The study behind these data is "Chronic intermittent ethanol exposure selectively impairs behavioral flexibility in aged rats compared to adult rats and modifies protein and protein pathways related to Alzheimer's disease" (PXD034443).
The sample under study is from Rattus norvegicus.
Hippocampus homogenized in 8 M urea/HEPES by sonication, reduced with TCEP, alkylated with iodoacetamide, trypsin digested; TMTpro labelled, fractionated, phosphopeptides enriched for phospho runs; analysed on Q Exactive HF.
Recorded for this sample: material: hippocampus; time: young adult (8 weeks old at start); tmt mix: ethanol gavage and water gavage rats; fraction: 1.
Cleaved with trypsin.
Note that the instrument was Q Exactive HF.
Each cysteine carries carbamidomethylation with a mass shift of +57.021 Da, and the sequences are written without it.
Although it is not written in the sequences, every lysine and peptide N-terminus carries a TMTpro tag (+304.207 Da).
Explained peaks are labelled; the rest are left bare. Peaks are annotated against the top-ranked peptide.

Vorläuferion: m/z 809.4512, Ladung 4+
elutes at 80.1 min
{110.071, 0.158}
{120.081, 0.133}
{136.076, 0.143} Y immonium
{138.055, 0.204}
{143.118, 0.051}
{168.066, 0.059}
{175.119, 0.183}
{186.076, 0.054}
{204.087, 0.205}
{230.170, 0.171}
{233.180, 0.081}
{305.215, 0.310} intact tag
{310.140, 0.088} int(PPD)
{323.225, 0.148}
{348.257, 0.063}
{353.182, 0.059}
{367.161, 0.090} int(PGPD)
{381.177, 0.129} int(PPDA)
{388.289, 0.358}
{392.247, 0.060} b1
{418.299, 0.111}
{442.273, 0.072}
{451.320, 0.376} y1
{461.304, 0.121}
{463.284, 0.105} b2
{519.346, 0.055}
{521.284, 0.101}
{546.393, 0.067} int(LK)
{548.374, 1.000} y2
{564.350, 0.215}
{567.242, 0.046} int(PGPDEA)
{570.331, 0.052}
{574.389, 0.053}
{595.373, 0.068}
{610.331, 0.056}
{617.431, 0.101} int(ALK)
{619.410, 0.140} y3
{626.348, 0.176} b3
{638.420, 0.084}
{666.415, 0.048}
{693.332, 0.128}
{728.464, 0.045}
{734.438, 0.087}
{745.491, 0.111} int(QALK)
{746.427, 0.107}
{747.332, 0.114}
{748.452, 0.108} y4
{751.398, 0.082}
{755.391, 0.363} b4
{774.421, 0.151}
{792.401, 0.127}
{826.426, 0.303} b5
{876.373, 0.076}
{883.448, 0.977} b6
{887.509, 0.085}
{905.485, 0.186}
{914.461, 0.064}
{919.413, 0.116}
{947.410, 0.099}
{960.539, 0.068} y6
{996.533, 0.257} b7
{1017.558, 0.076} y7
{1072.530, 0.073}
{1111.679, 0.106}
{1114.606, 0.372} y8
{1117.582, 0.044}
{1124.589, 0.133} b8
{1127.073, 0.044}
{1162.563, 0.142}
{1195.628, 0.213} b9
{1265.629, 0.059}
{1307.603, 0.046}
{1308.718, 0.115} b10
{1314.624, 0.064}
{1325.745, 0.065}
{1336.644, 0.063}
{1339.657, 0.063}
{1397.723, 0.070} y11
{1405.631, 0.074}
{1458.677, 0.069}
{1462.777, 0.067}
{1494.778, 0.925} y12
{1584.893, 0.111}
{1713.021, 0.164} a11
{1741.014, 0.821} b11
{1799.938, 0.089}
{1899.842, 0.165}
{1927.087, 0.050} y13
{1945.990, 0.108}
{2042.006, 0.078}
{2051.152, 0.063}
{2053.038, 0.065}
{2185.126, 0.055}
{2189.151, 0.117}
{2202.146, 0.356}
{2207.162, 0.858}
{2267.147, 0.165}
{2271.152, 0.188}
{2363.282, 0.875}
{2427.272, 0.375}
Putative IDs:
- SAYEAGIQALKPPDAPGPDEAPK (near certain)
Mass error: +0.1 ppm
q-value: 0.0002
Order taken from the database: P13-A15, P18-D19